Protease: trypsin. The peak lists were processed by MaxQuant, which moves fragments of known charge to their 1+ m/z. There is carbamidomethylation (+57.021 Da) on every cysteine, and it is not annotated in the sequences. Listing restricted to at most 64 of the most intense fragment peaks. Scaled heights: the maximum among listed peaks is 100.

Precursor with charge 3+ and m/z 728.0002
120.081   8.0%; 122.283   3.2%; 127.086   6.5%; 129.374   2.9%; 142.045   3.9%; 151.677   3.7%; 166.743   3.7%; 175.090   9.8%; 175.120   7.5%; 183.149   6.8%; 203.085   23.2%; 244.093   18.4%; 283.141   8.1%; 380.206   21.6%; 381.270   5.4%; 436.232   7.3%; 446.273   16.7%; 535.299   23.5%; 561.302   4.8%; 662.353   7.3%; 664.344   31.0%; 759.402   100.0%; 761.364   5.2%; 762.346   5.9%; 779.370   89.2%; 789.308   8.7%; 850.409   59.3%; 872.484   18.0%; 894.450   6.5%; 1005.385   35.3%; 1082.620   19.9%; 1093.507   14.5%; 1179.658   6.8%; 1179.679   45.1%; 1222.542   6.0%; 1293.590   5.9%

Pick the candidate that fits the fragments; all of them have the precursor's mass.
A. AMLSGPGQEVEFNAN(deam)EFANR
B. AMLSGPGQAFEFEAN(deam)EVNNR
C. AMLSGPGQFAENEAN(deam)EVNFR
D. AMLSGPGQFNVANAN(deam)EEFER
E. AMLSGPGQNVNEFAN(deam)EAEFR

Candidate C: AMLSGPGQFAENEAN(deam)EVNFR.

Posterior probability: 99%
Labelled peaks: {"y6+": 779.370, "y7+": 850.409, "y5+": 664.344, "y4+": 535.299, "b2+": 203.085, "internal EN": 244.093, "y9+": 1093.507, "a2+": 175.090, "internal PGQ": 283.141, "imm. F": 120.081, "y1+": 175.120, "y3+": 436.232, "y10+": 1222.542, "y11+": 1293.590, "y6-NH3+": 762.346, "y6-H2O+": 761.364}